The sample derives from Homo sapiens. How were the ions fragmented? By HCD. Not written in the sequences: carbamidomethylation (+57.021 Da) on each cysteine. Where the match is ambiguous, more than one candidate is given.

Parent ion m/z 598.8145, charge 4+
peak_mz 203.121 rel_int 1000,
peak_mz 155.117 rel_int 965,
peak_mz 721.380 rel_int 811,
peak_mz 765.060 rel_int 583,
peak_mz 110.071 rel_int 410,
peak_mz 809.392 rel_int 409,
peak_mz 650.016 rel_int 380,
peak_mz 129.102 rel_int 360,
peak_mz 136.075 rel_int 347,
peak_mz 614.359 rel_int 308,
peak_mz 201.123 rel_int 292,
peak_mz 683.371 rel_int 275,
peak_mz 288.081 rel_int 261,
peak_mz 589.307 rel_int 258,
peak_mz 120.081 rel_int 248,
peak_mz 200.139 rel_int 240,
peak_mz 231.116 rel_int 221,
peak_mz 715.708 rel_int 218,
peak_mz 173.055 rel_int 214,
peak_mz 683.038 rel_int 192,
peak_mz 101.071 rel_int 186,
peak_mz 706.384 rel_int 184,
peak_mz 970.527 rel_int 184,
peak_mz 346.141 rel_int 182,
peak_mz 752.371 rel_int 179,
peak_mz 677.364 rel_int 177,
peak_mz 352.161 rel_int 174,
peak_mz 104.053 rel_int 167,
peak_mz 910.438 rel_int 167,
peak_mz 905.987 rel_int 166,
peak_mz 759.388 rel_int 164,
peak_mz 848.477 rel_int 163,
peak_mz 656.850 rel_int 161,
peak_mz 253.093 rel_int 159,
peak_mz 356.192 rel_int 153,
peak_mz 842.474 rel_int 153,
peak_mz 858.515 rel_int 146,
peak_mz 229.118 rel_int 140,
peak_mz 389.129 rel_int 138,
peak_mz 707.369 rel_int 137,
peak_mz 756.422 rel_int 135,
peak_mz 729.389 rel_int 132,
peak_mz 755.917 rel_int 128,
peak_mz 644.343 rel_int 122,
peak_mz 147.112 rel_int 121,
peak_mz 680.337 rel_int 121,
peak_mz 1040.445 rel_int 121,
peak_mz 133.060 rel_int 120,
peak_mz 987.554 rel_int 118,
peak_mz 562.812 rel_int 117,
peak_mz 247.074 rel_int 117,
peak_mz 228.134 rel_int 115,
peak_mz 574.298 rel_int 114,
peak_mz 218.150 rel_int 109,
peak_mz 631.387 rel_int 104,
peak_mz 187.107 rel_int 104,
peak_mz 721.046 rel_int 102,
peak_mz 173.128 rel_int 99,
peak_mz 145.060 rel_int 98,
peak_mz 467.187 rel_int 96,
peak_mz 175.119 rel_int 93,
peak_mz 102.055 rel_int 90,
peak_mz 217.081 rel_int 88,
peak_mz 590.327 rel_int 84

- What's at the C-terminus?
  N, that is, asparagine.

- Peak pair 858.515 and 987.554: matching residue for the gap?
  A difference of 129.039 is observed; it matches glutamate (E), residue mass 129.043.

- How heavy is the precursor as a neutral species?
  The value is 2391.229 Da, the product of (m/z − 1.00728) and 4.

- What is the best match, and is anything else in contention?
  VMDVHDGKVVSTHEQVLRTKN (confidence 99%)

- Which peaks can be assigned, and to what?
  imm(Q) at 101.071 | imm(E) at 102.055 | imm(M) at 104.053 | imm(H) at 110.071 | y1 at 133.060 | int(DG-CO) at 145.060 | int(DG) at 173.055 | int(VS) at 187.107 | int(QV-CO) at 200.139 | a2 at 203.121 | int(QV) at 228.134 | b2 at 231.116 | int(MD) at 247.074 | int(HD) at 253.093 | b3 at 346.141 | int(DVH) at 352.161 | int(DVHD) at 467.187 | y9²⁺ at 562.812 | y5-NH3 at 614.359 | y5 at 631.387 | y17³⁺ at 650.016 | y11²⁺ at 656.850 | y18³⁺ at 683.038 | y18³⁺ 13C at 683.371 | y12²⁺ at 706.384 | y19³⁺ at 721.380 | y13²⁺ at 755.917 | y13²⁺ 13C at 756.422 | y20³⁺ at 765.060 | y15²⁺ at 848.477 | y7 at 858.515 | y16²⁺ at 905.987 | y8-NH3 at 970.527 | y8 at 987.554